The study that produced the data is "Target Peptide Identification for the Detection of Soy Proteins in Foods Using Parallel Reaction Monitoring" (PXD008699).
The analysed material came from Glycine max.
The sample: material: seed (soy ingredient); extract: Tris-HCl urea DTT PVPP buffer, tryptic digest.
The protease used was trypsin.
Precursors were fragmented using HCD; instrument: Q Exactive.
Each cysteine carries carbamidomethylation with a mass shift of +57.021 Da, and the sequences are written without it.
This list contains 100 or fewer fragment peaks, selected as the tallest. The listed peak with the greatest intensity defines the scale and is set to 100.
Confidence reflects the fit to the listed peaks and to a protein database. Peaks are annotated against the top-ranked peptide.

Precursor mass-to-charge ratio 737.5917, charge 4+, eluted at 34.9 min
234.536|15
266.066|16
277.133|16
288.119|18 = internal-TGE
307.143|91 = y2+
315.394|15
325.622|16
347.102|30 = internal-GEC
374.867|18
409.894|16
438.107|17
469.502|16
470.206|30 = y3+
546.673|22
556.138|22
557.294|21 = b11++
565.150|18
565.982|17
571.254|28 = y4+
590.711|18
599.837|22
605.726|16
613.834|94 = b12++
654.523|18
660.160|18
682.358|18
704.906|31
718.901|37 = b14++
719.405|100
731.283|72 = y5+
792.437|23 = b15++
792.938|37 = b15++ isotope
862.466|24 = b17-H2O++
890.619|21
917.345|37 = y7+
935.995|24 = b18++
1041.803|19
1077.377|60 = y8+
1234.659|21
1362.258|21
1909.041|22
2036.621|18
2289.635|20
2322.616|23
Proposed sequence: GVTHLKPGDHALPIFTGECGECTYCK
Certainty: 90%
Alternative assignments: none
Share of listed intensity explained: 50%; Cleavages seen: 10 of 25; Observed mass: 2946.338 Da; Order taken from the database: G1-A11, P13-I14, T16-E18, G20-E21, C25-K26